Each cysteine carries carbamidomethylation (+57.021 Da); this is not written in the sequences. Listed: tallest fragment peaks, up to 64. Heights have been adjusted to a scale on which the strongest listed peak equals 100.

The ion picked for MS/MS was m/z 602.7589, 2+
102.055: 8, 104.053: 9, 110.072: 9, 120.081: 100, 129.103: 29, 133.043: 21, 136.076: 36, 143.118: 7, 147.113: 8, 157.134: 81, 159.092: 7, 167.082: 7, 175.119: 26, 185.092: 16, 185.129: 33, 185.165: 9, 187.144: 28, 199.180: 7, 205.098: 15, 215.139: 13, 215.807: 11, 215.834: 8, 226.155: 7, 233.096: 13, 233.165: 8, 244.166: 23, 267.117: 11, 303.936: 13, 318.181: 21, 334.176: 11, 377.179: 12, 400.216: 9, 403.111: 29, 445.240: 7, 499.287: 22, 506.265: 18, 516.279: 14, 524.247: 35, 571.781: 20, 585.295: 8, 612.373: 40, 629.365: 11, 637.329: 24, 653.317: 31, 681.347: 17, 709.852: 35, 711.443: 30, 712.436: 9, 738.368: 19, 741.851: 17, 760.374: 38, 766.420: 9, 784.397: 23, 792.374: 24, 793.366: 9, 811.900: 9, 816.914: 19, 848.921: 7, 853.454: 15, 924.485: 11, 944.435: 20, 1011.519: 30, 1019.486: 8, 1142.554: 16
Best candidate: EMCFLFSDR
Assignment confidence: confident, 99%
Alternatives: -
Modified residues: only the fixed ones; Error: -1.7 ppm; Cleavages seen: 6 of 8; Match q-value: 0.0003; Species: Mus musculus; Neutral mass: 1203.503 Da; Order taken from the database: E1-M2, S7-D8
Fragment ions:
102.055: 8 [a(1)], 104.053: 9 [immonium M], 110.072: 9 [none], 120.081: 100 [immonium F], 129.103: 29 [none], 133.043: 21 [immonium C(cam)], 136.076: 36 [none], 143.118: 7 [none], 147.113: 8 [none], 157.134: 81 [none], 159.092: 7 [none], 167.082: 7 [none], 175.119: 26 [y(1)], 185.092: 16 [none], 185.129: 33 [none], 185.165: 9 [none], 187.144: 28 [none], 199.180: 7 [none], 205.098: 15 [none], 215.139: 13 [none], 215.807: 11 [none], 215.834: 8 [none], 226.155: 7 [none], 233.096: 13 [a(2)], 233.165: 8 [none], 244.166: 23 [none], 267.117: 11 [none], 303.936: 13 [none], 318.181: 21 [none], 334.176: 11 [none], 377.179: 12 [y(3)], 400.216: 9 [none], 403.111: 29 [b(3)-H2O], 445.240: 7 [none], 499.287: 22 [none], 506.265: 18 [none], 516.279: 14 [none], 524.247: 35 [y(4)], 571.781: 20 [none], 585.295: 8 [none], 612.373: 40 [none], 629.365: 11 [none], 637.329: 24 [y(5)], 653.317: 31 [none], 681.347: 17 [none], 709.852: 35 [none], 711.443: 30 [none], 712.436: 9 [none], 738.368: 19 [none], 741.851: 17 [none], 760.374: 38 [none], 766.420: 9 [none], 784.397: 23 [y(6)], 792.374: 24 [none], 793.366: 9 [none], 811.900: 9 [none], 816.914: 19 [none], 848.921: 7 [none], 853.454: 15 [none], 924.485: 11 [none], 944.435: 20 [y(7)], 1011.519: 30 [none], 1019.486: 8 [none], 1142.554: 16 [none]
Apparently also in the isolation window: ALFGLYMSASHIASNPK (3+, m/z 602.98): 147.11 y(1), 185.13 b(2), 244.17 y(2), 445.24 y(4), 516.28 y(5), 629.37 y(6), 766.42 y(7), 853.45 y(8), 924.49 y(9), 1011.52 y(10)

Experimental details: Source organism: Mus musculus. MTBE/MeOH/NH4Cl extraction; protein pellet lysed in urea, reduced, alkylated, trypsin digested, C18 desalted; nanoLC Q Exactive HF-X, DDA, positive mode. Experimental condition: genotype: wild type; health: healthy. Digestion: trypsin. The peptide ions were fragmented by HCD; the mass spectrometer was Q Exactive HF-X.